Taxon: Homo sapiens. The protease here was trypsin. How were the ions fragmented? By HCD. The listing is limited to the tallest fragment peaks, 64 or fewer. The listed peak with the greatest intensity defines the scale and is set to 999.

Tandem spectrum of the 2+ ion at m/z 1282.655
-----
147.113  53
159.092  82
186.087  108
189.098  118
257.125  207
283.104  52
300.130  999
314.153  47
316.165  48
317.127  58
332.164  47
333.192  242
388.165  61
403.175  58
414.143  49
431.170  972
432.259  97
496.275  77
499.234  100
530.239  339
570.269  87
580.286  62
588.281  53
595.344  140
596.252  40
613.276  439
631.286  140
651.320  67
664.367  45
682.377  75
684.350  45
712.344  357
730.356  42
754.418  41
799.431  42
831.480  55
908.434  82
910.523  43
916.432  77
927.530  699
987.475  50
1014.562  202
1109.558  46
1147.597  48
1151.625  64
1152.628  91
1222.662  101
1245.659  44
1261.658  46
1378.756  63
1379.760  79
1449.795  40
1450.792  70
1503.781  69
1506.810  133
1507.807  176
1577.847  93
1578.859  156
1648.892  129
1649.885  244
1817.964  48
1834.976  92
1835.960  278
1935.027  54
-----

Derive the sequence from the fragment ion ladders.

Taking the precursor at m/z 1282.655 with its charge of 2+, we get a neutral mass of 2563.295 Da.

y series, read from the C-terminus, beginning at water plus a proton (19.018):
y1 147.113: +128.095 = K
y2 333.192: +186.079 = W
y3 432.259: +99.067 = V
y(n) 927.530: +495.271 = residues left unassigned
y(n) 1014.562: +87.032 = S
y(n) 1151.625: +137.063 = H
y(n) 1222.662: +71.037 = A
y(n) 1378.756: +156.094 = tentatively R, or G + V, order unknown
y(n) 1449.795: +71.039 = A
y(n) 1506.810: +57.015 = G
y(n) 1577.847: +71.037 = A
y(n) 1648.892: +71.045 = A
y(n) 1834.976: +186.084 = W
How far from the last y ion to MH+? 729.33 = residues left unassigned

From a start of one proton (1.007), the b ions read from the N-terminal end:
b(n) 300.130: +299.123 = residues left unassigned
b(n) 431.170: +131.040 = M
b(n) 530.239: +99.069 = V
b(n) 631.286: +101.047 = T
b(n) 730.356: +99.070 = V
b(n) 916.432: +186.076 = W
b(n) 987.475: +71.043 = A

These singly charged ions give only part of the sequence: {299.123}MVTVWAAGA{156.094}AHS{495.271}VWK.

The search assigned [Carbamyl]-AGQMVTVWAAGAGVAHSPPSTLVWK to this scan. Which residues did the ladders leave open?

[Carbamyl]-AGQ accounts for the 299.123 gap (calc. 299.123).
GV accounts for the 156.094 gap (calc. 156.090).
PPSTL accounts for the 495.271 gap (calc. 495.269).
Its calculated mass is 2563.301 Da, and the precursor gives 2563.295.

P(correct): 99%
Ion assignments: 300.130 [b3], 431.170 [b4], 927.530 [y8], 613.276 [b6-H2O], 712.344 [b7-H2O], 530.239 [b5], 1649.885 [y17 M+1], 333.192 [y2], 257.125 [internal AGAG], 1014.562 [y9], 1507.807 [y15 M+1], 1578.859 [y16 M+1], 631.286 [b6], 595.344 [internal PPSTLV], 1506.810 [y15], 1648.892 [y17], 186.087 [internal GQ], 1222.662 [y11], 432.259 [y3], 1577.847 [y16], 1834.976 [y18], 1152.628 [y10 M+1], 159.092 [imm W], 1379.760 [y13 M+1], 916.432 [b8], 496.275 [internal PPSTL], 1450.792 [y14 M+1], 1151.625 [y10], 1378.756 [y13], 403.175 [a4], 317.127 [internal GQM], 147.113 [y1], 283.104 [b3-NH3], 987.475 [b9], 414.143 [b4-NH3], 316.165 [y2-NH3], 314.153 [internal MVT-H2O], 332.164 [internal MVT], 730.356 [b7], 1449.795 [y14]